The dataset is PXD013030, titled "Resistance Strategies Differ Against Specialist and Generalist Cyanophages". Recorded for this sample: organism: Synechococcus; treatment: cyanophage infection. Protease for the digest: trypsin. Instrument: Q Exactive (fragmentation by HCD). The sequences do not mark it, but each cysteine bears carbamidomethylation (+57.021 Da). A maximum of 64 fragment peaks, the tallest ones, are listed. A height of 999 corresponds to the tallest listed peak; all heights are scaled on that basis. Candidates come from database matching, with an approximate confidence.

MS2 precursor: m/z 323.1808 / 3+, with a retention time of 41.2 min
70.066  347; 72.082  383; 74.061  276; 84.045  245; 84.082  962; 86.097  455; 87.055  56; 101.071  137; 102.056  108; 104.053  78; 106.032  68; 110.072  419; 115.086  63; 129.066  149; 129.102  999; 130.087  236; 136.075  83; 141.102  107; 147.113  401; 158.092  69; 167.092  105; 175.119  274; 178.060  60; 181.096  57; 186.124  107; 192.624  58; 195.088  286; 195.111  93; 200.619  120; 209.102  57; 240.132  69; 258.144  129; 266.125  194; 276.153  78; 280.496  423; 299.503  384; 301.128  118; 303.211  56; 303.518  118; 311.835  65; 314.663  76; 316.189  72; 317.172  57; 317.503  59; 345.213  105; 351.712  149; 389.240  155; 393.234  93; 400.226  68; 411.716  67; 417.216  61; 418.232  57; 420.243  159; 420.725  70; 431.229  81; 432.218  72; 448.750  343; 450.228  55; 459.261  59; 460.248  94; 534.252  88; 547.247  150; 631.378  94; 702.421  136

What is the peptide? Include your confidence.
AGHAGGKLEK (90%)

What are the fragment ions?
y(1)+ = 147.113, y(1)++ = 74.061, y(2)+ = 276.153, y(3)+ = 389.240, y(6)+ = 631.378, y(6)++ = 316.189, y(7)+ = 702.421, y(7)++ = 351.712, y(8)++ = 420.243, y(8)+++ = 280.496, y(9)++ = 448.750, y(9)+++ = 299.503, b(2)+ = 129.066, b(3)+ = 266.125, y(1)-H2O+ = 129.102, y(1)-NH3+ = 130.087, y(2)-H2O+ = 258.144, a(2)+ = 101.071, p-NH3+++ = 317.503, immonium E-H2O = 84.045, immonium K-NH3 = 84.082, immonium L/I = 86.097, immonium E = 102.056, immonium H = 110.072